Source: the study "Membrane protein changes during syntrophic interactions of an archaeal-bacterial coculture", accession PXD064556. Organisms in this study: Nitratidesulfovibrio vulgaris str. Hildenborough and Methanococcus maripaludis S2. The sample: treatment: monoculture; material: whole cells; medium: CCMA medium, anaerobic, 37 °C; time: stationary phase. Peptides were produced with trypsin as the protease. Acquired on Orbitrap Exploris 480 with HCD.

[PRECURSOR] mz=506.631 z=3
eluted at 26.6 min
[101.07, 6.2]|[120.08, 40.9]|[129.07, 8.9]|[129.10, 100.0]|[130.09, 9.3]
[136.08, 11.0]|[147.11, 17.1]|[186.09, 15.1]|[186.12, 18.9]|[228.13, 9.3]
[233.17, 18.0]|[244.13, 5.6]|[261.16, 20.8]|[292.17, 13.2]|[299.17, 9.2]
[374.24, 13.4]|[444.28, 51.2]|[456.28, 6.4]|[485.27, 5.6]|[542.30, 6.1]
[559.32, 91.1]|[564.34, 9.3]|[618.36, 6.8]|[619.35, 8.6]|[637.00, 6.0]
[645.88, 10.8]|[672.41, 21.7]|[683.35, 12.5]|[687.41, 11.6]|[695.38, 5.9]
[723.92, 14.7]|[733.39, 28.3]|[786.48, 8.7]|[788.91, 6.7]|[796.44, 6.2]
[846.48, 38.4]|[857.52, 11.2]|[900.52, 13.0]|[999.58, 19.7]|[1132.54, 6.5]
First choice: AGVYKVDLIGQINK
Confidence in the match: near certain, 99%
Competing matches: none
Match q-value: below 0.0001; Protein: Small ribosomal subunit protein uS8 (rps8, Q6LXD8); Organism: Methanococcus maripaludis; Residues the ladder does not order: G10-Q11
What each peak is: 101.07 (a2) | 129.07 (b2) | 129.10 (y1-H2O) | 130.09 (y1-NH3) | 136.08 (immonium Y) | 147.11 (y1) | 186.09 (int(GQ)) | 228.13 (b3) | 244.13 (y2-NH3) | 261.16 (y2) | 292.17 (int(YK)) | 299.17 (int(IGQ)) | 374.24 (y3) | 456.28 (int(KVDL)) | 485.27 (y4-NH3) | 542.30 (y5-NH3) | 559.32 (y5) | 564.34 (y10++) | 618.36 (b6) | 645.88 (y11++) | 672.41 (y6) | 723.92 (y13++) | 733.39 (b7) | 846.48 (b8) | 900.52 (y8) | 999.58 (y9)